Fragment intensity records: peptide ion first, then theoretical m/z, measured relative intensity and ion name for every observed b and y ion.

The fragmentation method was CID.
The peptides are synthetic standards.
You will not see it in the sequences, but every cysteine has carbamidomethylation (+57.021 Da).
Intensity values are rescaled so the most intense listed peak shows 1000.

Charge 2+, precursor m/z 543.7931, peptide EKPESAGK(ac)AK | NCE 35
940.473 : 10 = b9; 869.436 : 10 = b8; 829.441 : 1000 = y8
732.389 : 30 = y7; 699.331 : 10 = b7; 642.309 : 30 = b6
603.346 : 50 = y6; 571.272 : 30 = b5; 516.314 : 60 = y5
484.240 : 20 = b4; 479.272 : 70 = y9(2+); 470.740 : 20 = b9(2+)
445.277 : 40 = y4; 415.224 : 170 = y8(2+); 388.255 : 10 = y3
355.198 : 10 = b3; 258.145 : 20 = b2

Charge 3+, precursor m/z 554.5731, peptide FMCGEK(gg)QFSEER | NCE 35
995.407 : 20 = b7; 867.349 : 30 = b6; 795.363 : 80 = y6
757.822 : 110 = y11(2+); 744.300 : 10 = b11(2+); 692.302 : 1000 = y10(2+)
679.779 : 30 = b10(2+); 667.305 : 390 = y5; 625.211 : 80 = b5
615.258 : 30 = b9(2+); 612.286 : 280 = y9(2+); 571.742 : 50 = b8(2+)
520.236 : 390 = y4; 519.254 : 140 = y7(2+); 498.207 : 160 = b7(2+)
496.168 : 60 = b4; 439.147 : 100 = b3; 434.178 : 50 = b6(2+)
433.204 : 70 = y3; 398.185 : 40 = y6(2+); 334.156 : 30 = y5(2+)
304.162 : 80 = y2; 279.116 : 100 = b2; 260.622 : 20 = y4(2+)
175.119 : 40 = y1

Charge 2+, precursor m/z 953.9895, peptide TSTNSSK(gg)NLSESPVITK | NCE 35
1760.866 : 20 = b16; 1659.818 : 130 = b15; 1546.734 : 100 = b14
1503.801 : 80 = y13; 1416.769 : 140 = y12; 1350.613 : 150 = b12
1329.737 : 130 = y11; 1263.581 : 180 = b11; 1134.539 : 60 = b10
1087.599 : 420 = y10; 1047.506 : 220 = b9; 973.556 : 180 = y9
934.422 : 80 = b8; 903.466 : 50 = y16(2+); 880.937 : 70 = b16(2+)
860.472 : 1000 = y8; 830.413 : 20 = b15(2+); 820.380 : 150 = b7
809.426 : 180 = y14(2+); 773.440 : 200 = y7; 752.404 : 80 = y13(2+)
708.888 : 40 = y12(2+); 675.810 : 10 = b12(2+); 665.372 : 30 = y11(2+)
644.398 : 500 = y6; 632.294 : 20 = b11(2+); 578.242 : 20 = b6
557.366 : 400 = y5; 491.210 : 20 = b5; 460.313 : 30 = y4
404.178 : 20 = b4; 361.245 : 120 = y3

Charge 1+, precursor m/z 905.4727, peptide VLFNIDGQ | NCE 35
806.404 : 80 = y7; 759.404 : 450 = b7; 702.382 : 970 = b6
693.320 : 810 = y6; 587.355 : 1000 = b5; 546.252 : 360 = y5
474.271 : 300 = b4; 432.209 : 110 = y4; 360.228 : 50 = b3
319.125 : 50 = y3

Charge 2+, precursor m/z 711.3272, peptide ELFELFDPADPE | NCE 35
1274.594 : 20 = b11; 1179.520 : 70 = y10; 1177.541 : 620 = b10
1062.514 : 40 = b9; 1032.452 : 40 = y9; 991.477 : 20 = b8
903.409 : 80 = y8; 894.424 : 290 = b7; 790.325 : 140 = y7
779.397 : 1000 = b6; 643.257 : 950 = y6; 632.329 : 200 = b5
528.230 : 300 = y5; 519.245 : 70 = b4; 431.177 : 20 = y4
390.202 : 40 = b3; 360.140 : 60 = y3; 245.113 : 260 = y2
243.134 : 40 = b2

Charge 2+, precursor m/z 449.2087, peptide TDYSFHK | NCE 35
796.362 : 110 = y6; 751.305 : 140 = b6; 681.336 : 1000 = y5
614.246 : 10 = b5; 518.272 : 500 = y4; 467.177 : 20 = b4
431.240 : 470 = y3; 398.685 : 150 = y6(2+); 380.145 : 80 = b3
341.171 : 480 = y5(2+); 284.172 : 50 = y2; 217.082 : 300 = b2
147.113 : 60 = y1

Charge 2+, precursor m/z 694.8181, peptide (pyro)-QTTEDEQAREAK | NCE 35
1242.523 : 1000 = b11; 1176.549 : 10 = y10; 1171.486 : 850 = b10
1075.501 : 50 = y9; 1042.444 : 370 = b9; 946.459 : 530 = y8
886.342 : 180 = b8; 831.432 : 890 = y7; 815.305 : 50 = b7
702.389 : 420 = y6; 687.247 : 50 = b6; 639.302 : 50 = y11(2+)
621.765 : 30 = b11(2+); 588.778 : 280 = y10(2+); 586.247 : 40 = b10(2+)
574.331 : 810 = y5; 558.204 : 280 = b5; 538.254 : 180 = y9(2+)
521.725 : 260 = b9(2+); 503.294 : 510 = y4; 473.733 : 610 = y8(2+)
443.177 : 120 = b4; 416.220 : 500 = y7(2+); 351.698 : 30 = y6(2+)
347.193 : 110 = y3; 314.135 : 60 = b3; 218.150 : 140 = y2
213.087 : 60 = b2

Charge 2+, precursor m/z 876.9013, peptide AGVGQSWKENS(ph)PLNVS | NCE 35
1434.641 : 50 = b13; 1340.588 : 70 = y11; 1253.556 : 70 = y10
1224.505 : 40 = b11; 1067.477 : 100 = y9; 1057.506 : 90 = b10
943.463 : 50 = b9; 939.382 : 40 = y8; 841.383 : 30 = y15(2+)
824.380 : 1000 = b15(2+); 814.421 : 120 = b8; 812.872 : 20 = y14(2+)
810.339 : 200 = y7; 774.846 : 510 = b14(2+); 763.338 : 60 = y13(2+)
734.827 : 30 = y12(2+); 717.824 : 120 = b13(2+); 696.296 : 30 = y6
686.326 : 70 = b7; 670.798 : 40 = y11(2+); 661.282 : 20 = b12(2+)
529.298 : 100 = y5; 500.246 : 30 = b6; 413.214 : 40 = b5
319.161 : 10 = y3

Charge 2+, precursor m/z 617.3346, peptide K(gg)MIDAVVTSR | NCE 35
1059.550 : 20 = b9; 991.524 : 110 = y9; 972.518 : 60 = b8
871.471 : 220 = b7; 860.484 : 1000 = y8; 772.402 : 210 = b6
747.400 : 700 = y7; 673.334 : 100 = b5; 632.373 : 250 = y6
602.297 : 150 = b4; 561.336 : 180 = y5; 530.279 : 20 = b9(2+)
487.270 : 490 = b3; 462.267 : 380 = y4; 430.745 : 20 = y8(2+)
374.186 : 280 = b2; 363.199 : 290 = y3; 316.690 : 20 = y6(2+)
262.151 : 50 = y2

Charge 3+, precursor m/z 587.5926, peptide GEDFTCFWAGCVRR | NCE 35
787.853 : 1000 = y12(2+); 730.340 : 260 = y11(2+); 656.806 : 310 = y10(2+)
606.282 : 70 = y9(2+); 550.214 : 20 = b5; 526.266 : 50 = y8(2+)
452.732 : 10 = y7(2+); 449.167 : 30 = b4; 359.693 : 20 = y6(2+)
324.174 : 10 = y5(2+); 302.098 : 50 = b3; 187.071 : 50 = b2

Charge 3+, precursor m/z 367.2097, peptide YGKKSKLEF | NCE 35
751.435 : 10 = y6; 623.340 : 30 = y5; 477.282 : 230 = b4
468.779 : 570 = y8(2+); 467.771 : 1000 = b8(2+); 440.269 : 40 = y7(2+)
403.250 : 40 = b7(2+); 349.187 : 100 = b3; 346.708 : 220 = b6(2+)
312.174 : 30 = y5(2+); 239.145 : 60 = b4(2+); 221.092 : 20 = b2
166.086 : 280 = y1

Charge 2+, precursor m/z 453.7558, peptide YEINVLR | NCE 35
743.441 : 60 = y6; 732.393 : 20 = b6; 619.309 : 30 = b5
614.398 : 1000 = y5; 520.240 : 20 = b4; 501.314 : 290 = y4
406.197 : 80 = b3; 387.271 : 50 = y3; 293.113 : 530 = b2
288.203 : 80 = y2; 175.119 : 30 = y1